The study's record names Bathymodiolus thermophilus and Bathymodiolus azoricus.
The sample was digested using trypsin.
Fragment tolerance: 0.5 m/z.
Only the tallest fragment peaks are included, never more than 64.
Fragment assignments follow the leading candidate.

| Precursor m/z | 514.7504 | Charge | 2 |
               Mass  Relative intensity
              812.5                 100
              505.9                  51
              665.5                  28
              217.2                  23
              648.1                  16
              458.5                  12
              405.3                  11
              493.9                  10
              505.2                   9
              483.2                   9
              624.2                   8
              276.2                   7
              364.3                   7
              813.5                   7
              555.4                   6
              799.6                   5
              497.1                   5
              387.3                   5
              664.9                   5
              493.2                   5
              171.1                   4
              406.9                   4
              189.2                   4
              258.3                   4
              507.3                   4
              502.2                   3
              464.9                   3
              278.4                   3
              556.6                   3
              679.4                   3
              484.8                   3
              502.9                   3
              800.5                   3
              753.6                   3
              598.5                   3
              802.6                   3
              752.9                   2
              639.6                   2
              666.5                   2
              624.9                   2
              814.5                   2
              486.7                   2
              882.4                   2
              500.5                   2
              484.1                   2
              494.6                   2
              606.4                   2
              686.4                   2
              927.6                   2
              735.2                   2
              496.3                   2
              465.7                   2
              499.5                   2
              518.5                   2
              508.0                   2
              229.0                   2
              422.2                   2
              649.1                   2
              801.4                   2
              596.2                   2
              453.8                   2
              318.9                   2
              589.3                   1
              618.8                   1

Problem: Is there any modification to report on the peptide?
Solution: No modifications to list.

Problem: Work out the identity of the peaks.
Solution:
| m/z | ion |
|---|---|
| 812.5 | y6 |
| 505.9 | precursor-H2O^2 |
| 665.5 | y5 |
| 217.2 | b2 |
| 405.3 | y3 |
| 483.2 | a4 |
| 276.2 | y2 |
| 364.3 | b3 |
| 813.5 | y6 isotope |
| 387.3 | y3-H2O |
| 189.2 | a2 |
| 258.3 | y2-H2O |
| 753.6 | b6 |
| 666.5 | y5 isotope |
| 882.4 | b7 |
| 500.5 | y4-H2O |
| 606.4 | b5-H2O |
| 927.6 | y7 |

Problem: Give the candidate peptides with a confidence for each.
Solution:
- TDFFIEEK - 99%

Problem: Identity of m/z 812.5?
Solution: The ion at m/z 812.5 is y6, corresponding to the last 6 residues (FFIEEK), charge 1+.